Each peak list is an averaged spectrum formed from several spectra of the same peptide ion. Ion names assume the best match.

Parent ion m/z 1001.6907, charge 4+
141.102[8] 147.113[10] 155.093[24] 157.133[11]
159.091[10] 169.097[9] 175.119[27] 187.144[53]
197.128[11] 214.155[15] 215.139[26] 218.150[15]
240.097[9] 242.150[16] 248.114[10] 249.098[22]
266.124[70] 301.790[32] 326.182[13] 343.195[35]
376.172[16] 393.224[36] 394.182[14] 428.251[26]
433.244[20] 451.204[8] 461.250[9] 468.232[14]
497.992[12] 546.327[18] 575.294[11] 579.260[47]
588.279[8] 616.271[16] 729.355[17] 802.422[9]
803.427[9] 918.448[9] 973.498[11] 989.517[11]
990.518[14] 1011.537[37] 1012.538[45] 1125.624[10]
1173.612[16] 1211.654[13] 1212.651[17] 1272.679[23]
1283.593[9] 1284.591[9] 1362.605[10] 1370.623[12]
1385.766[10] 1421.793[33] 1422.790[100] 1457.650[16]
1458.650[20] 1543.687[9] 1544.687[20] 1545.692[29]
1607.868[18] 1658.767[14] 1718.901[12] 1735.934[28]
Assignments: 147.113 -> y1 +K, 1362.605 -> y13, 1544.687 -> y15-H2O, 1545.692 -> y15-NH3, 157.133 -> a2, 159.091 -> Imm-W
Suggested sequence: ALM[Oxidation]TGDSDFLATSHNSHN[Deamidated]ELWPAEPATQDDVTDTGDK
Chance of being right: 30%
Alternative assignments: ALM[Oxidation]TGDSDFLATSHN[Deamidated]SHNELWPAEPATQDDVTDTGDK - 25%; another sequence or form - 45%
Same sequence; the site is what is uncertain.

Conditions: Taxon: Escherichia coli. Fragmentation type: HCD.